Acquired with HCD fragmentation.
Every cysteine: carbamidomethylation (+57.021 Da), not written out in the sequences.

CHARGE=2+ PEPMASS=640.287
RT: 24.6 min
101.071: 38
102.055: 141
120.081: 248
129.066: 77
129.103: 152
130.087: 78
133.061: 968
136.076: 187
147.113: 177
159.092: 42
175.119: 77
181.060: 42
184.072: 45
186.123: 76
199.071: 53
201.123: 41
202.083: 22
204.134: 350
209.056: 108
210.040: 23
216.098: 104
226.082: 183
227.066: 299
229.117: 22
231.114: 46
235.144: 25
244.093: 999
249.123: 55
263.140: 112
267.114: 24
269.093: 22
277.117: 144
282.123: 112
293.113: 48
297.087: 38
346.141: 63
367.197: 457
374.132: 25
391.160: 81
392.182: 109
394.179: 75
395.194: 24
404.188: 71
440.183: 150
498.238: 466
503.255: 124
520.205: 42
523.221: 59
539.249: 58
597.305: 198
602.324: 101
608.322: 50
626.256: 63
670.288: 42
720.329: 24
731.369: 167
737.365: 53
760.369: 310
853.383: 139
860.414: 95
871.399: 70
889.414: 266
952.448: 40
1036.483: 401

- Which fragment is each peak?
  101.071 imm(Q) | 102.055 imm(E) | 120.081 imm(F) | 129.103 y1-H2O | 130.087 y1-NH3 | 136.076 imm(Y) | 147.113 y1 | 186.123 y2-H2O | 204.134 y2 | 216.098 a2 | 226.082 b2-H2O | 227.066 b2-NH3 | 231.114 int. VM | 235.144 int. YV-CO | 244.093 b2 | 249.123 int. FE-CO | 263.140 int. YV | 277.117 int. FE | 293.113 int. EY | 367.197 y3 | 374.132 b3-NH3 | 391.160 b3 | 392.182 int. EYV | 394.179 int. YVM | 440.183 int. FEY | 498.238 y4 | 520.205 b4 | 523.221 int. EYVM | 539.249 int. FEYV | 597.305 y5 | 760.369 y6 | 871.399 y7-H2O | 889.414 y7 | 1036.483 y8

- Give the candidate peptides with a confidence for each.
  DQFEYVMYGK (secure)

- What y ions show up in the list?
  y1, y2, y3, y4, y5, y6, y7 and y8.

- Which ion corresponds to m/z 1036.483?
  At m/z 1036.483: y8, corresponding to the last 8 residues (FEYVMYGK), charge 1+.

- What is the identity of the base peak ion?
  The ion b2 gives the peak at m/z 244.093; it corresponds to the first 2 residues (DQ), charge 1+.